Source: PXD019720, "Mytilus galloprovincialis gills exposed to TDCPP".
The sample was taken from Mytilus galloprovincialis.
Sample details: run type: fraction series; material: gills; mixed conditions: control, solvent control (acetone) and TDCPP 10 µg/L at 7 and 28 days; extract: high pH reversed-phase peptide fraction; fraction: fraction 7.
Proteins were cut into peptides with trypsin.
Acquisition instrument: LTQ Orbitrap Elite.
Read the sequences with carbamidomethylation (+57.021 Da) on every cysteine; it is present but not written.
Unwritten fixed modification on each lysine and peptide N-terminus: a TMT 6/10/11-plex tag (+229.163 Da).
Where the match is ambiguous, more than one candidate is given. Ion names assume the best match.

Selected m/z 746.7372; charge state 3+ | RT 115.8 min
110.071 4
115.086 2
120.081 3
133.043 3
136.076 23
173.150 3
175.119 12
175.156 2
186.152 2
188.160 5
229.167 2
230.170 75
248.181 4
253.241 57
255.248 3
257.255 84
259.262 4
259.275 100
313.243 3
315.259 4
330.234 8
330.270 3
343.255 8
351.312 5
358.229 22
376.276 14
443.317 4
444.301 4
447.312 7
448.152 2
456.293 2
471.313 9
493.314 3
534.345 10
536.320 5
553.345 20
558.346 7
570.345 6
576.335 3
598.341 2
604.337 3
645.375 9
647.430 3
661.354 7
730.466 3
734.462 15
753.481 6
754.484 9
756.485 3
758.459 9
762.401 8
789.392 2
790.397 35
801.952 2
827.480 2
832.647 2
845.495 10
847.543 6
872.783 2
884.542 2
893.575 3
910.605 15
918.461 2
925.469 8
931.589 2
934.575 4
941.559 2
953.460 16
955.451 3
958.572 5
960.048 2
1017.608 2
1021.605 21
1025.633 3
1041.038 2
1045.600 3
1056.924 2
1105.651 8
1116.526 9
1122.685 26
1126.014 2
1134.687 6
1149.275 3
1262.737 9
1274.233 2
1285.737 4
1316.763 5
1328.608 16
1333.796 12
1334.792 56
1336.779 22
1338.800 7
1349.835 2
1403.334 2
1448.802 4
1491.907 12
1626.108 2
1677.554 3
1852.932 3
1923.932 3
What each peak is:
m/z 175.119: y(1)
m/z 456.293: y(4)
m/z 553.345: y(5)
m/z 910.605: y(6)
m/z 1025.633: y(7)
m/z 1122.685: y(8)
m/z 1285.737: y(9)
m/z 1448.802: y(10)
m/z 343.255: b(1)
m/z 444.301: b(2)
m/z 604.337: b(3)
m/z 661.354: b(4)
m/z 790.397: b(5)
m/z 953.460: b(6)
m/z 1116.526: b(7)
m/z 1328.608: b(9)
m/z 536.320: y(5)-NH3
m/z 893.575: y(6)-NH3
m/z 1105.651: y(8)-NH3
m/z 315.259: a(1)
m/z 576.335: a(3)
m/z 762.401: a(5)
m/z 925.469: a(6)
m/z 448.152: internal TCGE
m/z 570.345: internal PDK
m/z 133.043: imm. C(cam)
m/z 136.076: imm. Y
m/z 230.170: tag ion
Leading candidate: LTCGEYYPDKPPIAR 99%
PTMs: only the fixed ones
Neutral mass: 2237.190 Da
Order not fixed by the main ion series: P12-A14